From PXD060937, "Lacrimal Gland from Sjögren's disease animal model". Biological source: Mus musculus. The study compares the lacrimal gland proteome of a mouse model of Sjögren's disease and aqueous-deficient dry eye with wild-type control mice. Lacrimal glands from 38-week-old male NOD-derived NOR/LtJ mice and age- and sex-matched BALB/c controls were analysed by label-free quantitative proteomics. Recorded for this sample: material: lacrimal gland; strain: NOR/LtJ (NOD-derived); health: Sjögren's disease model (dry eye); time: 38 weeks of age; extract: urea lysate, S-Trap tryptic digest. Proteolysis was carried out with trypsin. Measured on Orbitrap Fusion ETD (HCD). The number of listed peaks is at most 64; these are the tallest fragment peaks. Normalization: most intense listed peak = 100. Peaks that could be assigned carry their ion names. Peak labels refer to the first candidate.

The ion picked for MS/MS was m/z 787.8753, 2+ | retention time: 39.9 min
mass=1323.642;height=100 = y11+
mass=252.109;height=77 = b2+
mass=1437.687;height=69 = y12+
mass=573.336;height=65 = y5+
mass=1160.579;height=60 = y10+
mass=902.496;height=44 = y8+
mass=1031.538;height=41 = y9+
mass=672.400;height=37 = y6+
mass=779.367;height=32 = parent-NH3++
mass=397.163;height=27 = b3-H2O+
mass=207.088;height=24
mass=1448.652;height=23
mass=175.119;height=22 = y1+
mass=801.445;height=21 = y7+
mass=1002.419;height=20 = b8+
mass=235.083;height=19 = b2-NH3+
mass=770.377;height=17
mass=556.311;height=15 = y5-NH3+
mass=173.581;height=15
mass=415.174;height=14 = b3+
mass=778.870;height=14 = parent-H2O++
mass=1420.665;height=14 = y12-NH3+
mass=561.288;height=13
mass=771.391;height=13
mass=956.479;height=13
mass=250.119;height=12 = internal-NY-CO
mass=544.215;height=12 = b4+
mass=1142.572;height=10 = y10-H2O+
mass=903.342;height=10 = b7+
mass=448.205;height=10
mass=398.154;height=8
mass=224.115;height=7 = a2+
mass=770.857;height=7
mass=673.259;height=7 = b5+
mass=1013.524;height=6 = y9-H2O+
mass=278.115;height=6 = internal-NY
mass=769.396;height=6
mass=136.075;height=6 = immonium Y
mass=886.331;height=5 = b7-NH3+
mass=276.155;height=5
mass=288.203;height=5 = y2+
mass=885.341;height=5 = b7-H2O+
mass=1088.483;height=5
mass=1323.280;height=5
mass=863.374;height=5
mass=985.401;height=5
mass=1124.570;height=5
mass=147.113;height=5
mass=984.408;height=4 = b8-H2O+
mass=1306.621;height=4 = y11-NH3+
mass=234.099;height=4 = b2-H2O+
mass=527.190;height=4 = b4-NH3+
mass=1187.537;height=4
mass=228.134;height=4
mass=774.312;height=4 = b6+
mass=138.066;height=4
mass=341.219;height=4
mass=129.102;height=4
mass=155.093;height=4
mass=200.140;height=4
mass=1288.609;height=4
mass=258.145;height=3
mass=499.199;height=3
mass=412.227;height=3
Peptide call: HNYEETEVPTSLR
Chance of being right: 99%
Modifications: none
Elemental formula: C67H103N19O25
Precursor error: -0.8 ppm
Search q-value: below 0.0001
Precursor neutral mass: 1573.736 Da
Order not fixed by the main ion series: P9-S11